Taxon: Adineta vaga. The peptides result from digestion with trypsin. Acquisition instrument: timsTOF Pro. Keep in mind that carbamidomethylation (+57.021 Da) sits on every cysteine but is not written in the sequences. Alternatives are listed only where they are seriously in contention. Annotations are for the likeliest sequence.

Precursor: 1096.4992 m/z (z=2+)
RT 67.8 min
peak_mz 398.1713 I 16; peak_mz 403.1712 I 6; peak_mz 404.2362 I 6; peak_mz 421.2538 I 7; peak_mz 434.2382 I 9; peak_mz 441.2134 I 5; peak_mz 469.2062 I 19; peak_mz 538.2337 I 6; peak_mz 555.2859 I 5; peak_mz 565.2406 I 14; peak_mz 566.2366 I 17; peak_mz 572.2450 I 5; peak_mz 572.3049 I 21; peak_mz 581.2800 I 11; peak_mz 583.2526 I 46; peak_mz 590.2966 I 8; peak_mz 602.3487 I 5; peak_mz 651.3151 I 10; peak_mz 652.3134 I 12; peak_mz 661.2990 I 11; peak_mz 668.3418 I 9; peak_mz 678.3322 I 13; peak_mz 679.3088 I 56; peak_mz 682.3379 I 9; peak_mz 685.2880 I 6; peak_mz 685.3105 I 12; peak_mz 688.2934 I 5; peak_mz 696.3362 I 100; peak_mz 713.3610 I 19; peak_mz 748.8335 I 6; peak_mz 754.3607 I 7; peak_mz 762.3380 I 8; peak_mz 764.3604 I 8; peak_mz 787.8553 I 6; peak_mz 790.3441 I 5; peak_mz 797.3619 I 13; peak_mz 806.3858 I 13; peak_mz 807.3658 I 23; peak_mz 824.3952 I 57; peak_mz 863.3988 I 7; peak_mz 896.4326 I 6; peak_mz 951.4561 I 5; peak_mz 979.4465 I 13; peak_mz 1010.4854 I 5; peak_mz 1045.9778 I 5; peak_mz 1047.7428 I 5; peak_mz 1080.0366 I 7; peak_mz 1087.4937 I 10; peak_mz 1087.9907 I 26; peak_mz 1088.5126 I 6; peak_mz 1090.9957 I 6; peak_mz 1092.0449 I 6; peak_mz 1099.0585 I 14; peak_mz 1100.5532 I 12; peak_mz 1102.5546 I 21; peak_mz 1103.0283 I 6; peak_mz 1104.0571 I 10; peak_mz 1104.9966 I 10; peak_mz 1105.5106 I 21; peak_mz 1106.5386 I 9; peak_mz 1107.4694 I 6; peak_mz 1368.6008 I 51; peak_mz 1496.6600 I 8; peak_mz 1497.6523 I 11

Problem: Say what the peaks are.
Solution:
421.2538,y3 +VFR
581.2800,y4 +C
682.3379,y5 +T
797.3619,y6 +D
896.4326,y7 +V
1010.4854,y8 +N
1368.6008,y11 +PTC
1496.6600,y12 +Q
748.8335,y12++
979.4465,y16++
398.1713,b3 +SFY
469.2062,b4 +A
583.2526,b5 +N
696.3362,b6 +I
824.3952,b7 +Q
404.2362,y3-NH3
565.2406,b5-H2O
678.3322,b6-H2O
679.3088,b6-NH3
806.3858,b7-H2O
807.3658,b7-NH3
441.2134,a4
668.3418,a6
1087.4937,parent-H2O++
1087.9907,parent-NH3++
1497.6523,y12 M+1

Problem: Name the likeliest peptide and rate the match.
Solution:
1. SFYANIQPTCNVDTCVFR, 0.99

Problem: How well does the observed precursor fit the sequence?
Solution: The theoretical m/z is 1096.4986, which gives an error of +0.5 ppm.

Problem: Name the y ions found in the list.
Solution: y3, y4, y5, y6, y7, y8, y11, y12 and y16.